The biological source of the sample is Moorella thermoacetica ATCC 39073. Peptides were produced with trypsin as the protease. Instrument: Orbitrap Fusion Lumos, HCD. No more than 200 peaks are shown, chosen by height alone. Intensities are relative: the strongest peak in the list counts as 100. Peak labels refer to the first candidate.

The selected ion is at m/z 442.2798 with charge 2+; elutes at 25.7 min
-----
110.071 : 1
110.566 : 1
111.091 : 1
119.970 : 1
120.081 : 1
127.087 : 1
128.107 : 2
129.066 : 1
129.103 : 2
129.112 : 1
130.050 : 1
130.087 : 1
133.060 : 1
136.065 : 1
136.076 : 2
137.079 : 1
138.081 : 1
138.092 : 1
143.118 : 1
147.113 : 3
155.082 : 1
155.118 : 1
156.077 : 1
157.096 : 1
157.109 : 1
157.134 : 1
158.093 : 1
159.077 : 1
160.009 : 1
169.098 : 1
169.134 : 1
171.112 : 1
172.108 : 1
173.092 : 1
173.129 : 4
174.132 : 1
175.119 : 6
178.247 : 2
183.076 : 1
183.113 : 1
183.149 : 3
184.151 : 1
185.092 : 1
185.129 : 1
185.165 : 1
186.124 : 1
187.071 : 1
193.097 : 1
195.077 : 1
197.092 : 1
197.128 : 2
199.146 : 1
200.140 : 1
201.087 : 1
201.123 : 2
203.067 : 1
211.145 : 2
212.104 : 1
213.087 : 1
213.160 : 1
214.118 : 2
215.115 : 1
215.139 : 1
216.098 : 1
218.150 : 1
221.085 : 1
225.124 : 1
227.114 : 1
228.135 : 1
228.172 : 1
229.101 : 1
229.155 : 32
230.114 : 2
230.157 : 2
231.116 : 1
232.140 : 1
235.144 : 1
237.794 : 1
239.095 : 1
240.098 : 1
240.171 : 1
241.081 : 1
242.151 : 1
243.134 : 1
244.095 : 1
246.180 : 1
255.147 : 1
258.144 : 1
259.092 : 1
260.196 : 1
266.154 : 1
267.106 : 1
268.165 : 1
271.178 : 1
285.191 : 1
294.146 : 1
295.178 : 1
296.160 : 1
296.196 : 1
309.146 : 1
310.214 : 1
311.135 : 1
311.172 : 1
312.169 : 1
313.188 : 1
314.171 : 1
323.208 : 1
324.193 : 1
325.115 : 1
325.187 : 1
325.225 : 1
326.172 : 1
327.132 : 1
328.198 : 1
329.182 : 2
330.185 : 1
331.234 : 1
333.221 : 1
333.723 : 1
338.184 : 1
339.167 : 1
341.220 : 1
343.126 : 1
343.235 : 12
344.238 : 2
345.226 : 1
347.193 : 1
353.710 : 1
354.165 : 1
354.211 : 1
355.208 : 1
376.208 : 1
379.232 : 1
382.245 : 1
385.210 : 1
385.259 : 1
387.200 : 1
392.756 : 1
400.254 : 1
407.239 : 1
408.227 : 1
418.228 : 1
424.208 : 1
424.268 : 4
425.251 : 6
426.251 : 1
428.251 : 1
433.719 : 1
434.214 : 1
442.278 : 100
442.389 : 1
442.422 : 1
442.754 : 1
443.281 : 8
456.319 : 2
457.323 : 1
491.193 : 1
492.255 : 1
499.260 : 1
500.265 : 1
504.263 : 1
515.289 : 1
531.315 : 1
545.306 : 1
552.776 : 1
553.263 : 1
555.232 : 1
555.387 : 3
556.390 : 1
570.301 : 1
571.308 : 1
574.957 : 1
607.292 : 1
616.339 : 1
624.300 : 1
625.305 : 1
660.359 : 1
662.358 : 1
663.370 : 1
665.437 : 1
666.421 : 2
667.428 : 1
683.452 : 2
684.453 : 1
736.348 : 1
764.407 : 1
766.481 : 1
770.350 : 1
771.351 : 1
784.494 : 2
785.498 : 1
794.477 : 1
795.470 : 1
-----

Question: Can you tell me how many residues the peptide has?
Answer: Peptide length = 8 residues.

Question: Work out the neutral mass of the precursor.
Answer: The value is 882.545 Da, the product of (m/z − 1.00728) and 2.

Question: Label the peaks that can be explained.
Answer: y1 (147.113), y2 (246.180), y3 (343.235), y4 (456.319), y5 (555.387), y6 (683.452), y7 (784.494), b2 (201.123), b3 (329.182), b4 (428.251), y1-H2O (129.103), y1-NH3 (130.087), y2-H2O (228.172), y2-NH3 (229.155), y3-H2O (325.225), y6-NH3 (666.421), y7-H2O (766.481), b2-H2O (183.113), b3-H2O (311.172), a2 (173.129), a4 (400.254), internal-PV-CO (169.134), internal-IP-CO (183.149), internal-VI-CO (185.165), internal-PV (197.128), internal-QV-CO (200.140), internal-IP (211.145), internal-TQ-H2O (212.104), internal-VI (213.160), internal-QV (228.135), internal-TQ (230.114), internal-VIP (310.214), internal-QVI (341.220), a2 iso1 (174.132), internal-IP-CO iso1 (184.151), y2-NH3 iso1 (230.157), internal-TQ iso1 (231.116), b3 iso1 (330.185), y3 iso1 (344.238), y4 iso1 (457.323), y5 iso1 (556.390), y6-NH3 iso1 (667.428), y6 iso1 (684.453), y7 iso1 (785.498)

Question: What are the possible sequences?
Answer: VTQVIPVK - highly likely, 90%

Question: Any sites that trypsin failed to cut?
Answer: It has none.